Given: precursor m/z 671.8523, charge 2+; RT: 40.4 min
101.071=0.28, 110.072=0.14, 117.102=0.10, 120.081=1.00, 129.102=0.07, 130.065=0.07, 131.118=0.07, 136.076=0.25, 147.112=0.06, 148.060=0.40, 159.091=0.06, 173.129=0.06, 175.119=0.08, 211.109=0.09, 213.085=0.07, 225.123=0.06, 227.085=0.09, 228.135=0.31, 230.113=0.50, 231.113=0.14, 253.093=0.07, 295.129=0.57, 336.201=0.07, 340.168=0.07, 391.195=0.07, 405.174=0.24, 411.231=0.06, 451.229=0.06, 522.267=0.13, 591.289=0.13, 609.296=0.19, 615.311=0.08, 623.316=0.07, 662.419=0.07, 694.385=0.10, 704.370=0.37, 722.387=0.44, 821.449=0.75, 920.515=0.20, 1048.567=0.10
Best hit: VVHDASLVVQFE
Est. probability: 99%
Mods: none; Formula: C61H95N15O19; Matched intensity: 72%; Bond coverage: 9 of 11; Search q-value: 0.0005; Order taken from the database: V1-H3
Peaks accounted for: 148.060 is y1 | 295.129 is y2 | 336.201 is b3 | 451.229 is b4 | 522.267 is b5 | 609.296 is b6 | 722.387 is b7 | 821.449 is b8 | 411.231 is b8^2 | 920.515 is b9 | 1048.567 is b10 | 405.174 is y3-H2O | 591.289 is b6-H2O | 704.370 is b7-H2O | 694.385 is a7 | 228.135 is int. VQ | 253.093 is int. HD | 101.071 is imm. Q | 110.072 is imm. H | 120.081 is imm. F

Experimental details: The protease used was trypsin. Recorded with HCD fragmentation (instrument: Q Exactive HF).